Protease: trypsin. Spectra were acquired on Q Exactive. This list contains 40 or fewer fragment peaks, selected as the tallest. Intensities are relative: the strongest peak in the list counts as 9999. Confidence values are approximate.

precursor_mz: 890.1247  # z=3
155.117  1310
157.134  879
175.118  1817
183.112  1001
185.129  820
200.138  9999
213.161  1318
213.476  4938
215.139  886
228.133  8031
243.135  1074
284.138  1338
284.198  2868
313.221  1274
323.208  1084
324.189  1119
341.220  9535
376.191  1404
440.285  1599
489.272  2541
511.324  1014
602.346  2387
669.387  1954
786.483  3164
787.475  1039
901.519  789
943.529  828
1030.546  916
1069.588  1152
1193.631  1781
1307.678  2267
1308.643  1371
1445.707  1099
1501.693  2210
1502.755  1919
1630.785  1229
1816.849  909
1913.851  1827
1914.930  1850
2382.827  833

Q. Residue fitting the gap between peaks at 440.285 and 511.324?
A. The observed gap, 71.039, agrees with the residue mass of alanine (A), 71.037.

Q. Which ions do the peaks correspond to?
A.
- int AI-CO, 157.134
- y1, 175.118
- int AI, 185.129
- a2, 200.138
- int LV, 213.161
- b2, 228.133
- int PW, 284.138
- int LVA, 284.198
- a3, 313.221
- b3-H2O, 323.208
- b3-NH3, 324.189
- b3, 341.220
- y3, 376.191
- b4, 440.285
- y4, 489.272
- b5, 511.324
- y7, 786.483
- y8, 901.519
- y9, 1030.546
- y10, 1193.631
- y11, 1307.678
- y14, 1630.785
- y15, 1816.849

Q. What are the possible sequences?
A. NLLVAIMPWEGHNYEDAIILSNR [99%]